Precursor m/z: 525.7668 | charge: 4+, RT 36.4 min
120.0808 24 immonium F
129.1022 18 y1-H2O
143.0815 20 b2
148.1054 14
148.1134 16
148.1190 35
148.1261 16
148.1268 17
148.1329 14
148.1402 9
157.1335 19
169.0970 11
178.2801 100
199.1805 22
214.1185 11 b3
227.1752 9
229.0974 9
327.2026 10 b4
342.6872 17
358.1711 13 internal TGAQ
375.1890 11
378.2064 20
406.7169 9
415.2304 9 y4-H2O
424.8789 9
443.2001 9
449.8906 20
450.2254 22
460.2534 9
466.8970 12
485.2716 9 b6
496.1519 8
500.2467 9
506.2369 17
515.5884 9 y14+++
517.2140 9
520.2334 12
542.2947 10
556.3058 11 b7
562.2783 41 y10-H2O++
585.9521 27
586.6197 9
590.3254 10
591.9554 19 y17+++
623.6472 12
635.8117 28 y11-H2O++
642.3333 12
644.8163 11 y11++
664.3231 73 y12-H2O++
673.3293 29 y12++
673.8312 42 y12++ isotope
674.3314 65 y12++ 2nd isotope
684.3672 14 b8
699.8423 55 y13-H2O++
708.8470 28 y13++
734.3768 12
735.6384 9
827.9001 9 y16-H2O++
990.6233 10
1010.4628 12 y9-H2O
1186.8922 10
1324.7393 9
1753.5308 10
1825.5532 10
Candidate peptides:
  AAALTGAQAGFLTNDQHTNAK: high
Mods: none | Calculated monoisotopic mass: 2099.0396 Da | Mass error: -0.7 ppm | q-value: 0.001 | Organism: Bacillus subtilis | Neutral mass: 2099.038 Da | Order taken from the database: T5-G6, F11-K21

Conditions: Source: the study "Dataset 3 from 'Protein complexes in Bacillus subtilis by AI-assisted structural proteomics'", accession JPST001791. Sample origin: Bacillus subtilis subsp. subtilis str. 168. Sample details: strain: 168; material: cells, soluble proteome; treatment: in-cell crosslinking with DSSO; extract: crosslinked peptides enriched by cation exchange and size exclusion chromatography. Enzyme used for proteolysis: trypsin. Run on Orbitrap Fusion Lumos.